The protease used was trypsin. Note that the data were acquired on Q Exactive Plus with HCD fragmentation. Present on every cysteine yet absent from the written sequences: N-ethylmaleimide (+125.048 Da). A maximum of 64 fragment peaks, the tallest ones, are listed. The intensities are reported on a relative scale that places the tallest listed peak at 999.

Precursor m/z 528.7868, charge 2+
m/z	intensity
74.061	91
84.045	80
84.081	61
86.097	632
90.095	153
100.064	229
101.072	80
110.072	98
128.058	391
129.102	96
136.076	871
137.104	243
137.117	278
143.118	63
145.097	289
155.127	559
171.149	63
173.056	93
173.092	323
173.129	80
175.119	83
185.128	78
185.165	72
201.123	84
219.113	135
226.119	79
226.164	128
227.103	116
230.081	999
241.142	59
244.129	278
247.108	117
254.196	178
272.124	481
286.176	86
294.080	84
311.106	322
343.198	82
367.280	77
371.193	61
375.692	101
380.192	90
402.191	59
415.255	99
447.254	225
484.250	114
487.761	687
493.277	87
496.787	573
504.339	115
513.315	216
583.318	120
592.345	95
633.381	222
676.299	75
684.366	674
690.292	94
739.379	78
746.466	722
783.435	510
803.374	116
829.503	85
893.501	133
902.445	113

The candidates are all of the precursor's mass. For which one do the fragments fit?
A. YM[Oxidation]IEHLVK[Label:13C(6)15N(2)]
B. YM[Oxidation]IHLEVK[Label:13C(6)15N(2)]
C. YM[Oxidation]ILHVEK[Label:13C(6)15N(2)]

A
b and y ions that find a matching peak: 13 for A, 10 for B and 7 for C.

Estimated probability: 0.99
Labelled peaks: imm. E-H2O = 84.045 | imm. L/I = 86.097 | imm. H = 110.072 | imm. Y = 136.076 | y1-H2O = 137.117 | y1 = 155.127 | b2-CH4SO = 247.108 | y2 = 254.196 | b2 = 311.106 | y3 = 367.280 | IEH internal = 380.192 | b6++ = 402.191 | y7-CH4SO++ = 415.255 | y7++ = 447.254 | IEHL internal = 493.277 | precursor-CH4SO++ = 496.787 | y4 = 504.339 | y5 = 633.381 | b5 = 690.292 | b6-CH4SO = 739.379 | y6 = 746.466 | b6 = 803.374 | y7-CH4SO = 829.503 | y7 = 893.501 | b7 = 902.445